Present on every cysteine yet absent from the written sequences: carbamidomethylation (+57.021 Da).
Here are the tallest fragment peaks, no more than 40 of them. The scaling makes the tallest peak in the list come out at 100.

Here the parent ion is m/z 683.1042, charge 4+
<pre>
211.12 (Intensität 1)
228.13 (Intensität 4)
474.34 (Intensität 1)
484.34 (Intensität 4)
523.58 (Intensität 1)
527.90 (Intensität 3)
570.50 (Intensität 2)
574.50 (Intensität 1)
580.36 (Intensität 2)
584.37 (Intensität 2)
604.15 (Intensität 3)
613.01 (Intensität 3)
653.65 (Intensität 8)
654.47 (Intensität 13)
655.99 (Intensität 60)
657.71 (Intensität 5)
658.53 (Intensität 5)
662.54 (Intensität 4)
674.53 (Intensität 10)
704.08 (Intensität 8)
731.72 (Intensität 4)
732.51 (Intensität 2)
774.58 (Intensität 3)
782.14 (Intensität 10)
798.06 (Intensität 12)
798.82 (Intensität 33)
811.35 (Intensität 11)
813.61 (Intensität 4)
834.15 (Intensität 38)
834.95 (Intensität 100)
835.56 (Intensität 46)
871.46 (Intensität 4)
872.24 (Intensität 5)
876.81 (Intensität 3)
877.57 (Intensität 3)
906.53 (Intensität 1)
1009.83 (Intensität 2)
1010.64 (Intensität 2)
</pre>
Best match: VQAER(+10.01)PDTM(+15.99)LGVVCGALHVADVSLR(+10.01)
Est. probability: 90%
Mods: a heavy SILAC label on R5, oxidation on M9 and a heavy SILAC label on R25; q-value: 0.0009; Species: Homo sapiens
Assignments: y23^3+ = 834.95, y12^2+ or b18^3+ = 654.47, y22^3+ or b15-18^2+ = 811.35, y15^2+ = 782.14, y19-18^3+ or b6-17 = 674.53, y13^2+ = 704.08, b2 = 228.13, y4 = 484.34, b12^2+ = 662.54, b9^2+ = 527.90, b11^2+ = 613.01, y24^3+ = 877.57, b10^2+ = 584.37, y8 = 906.53

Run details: The sample was obtained from Homo sapiens. Conditions of this sample: strain: 293T; material: cell lysate; extract: streptavidin affinity purification. The protein sample was treated with trypsin for digestion. Spectra from LTQ Orbitrap Velos. Fragment masses are of low resolution, good to about 0.5 m/z.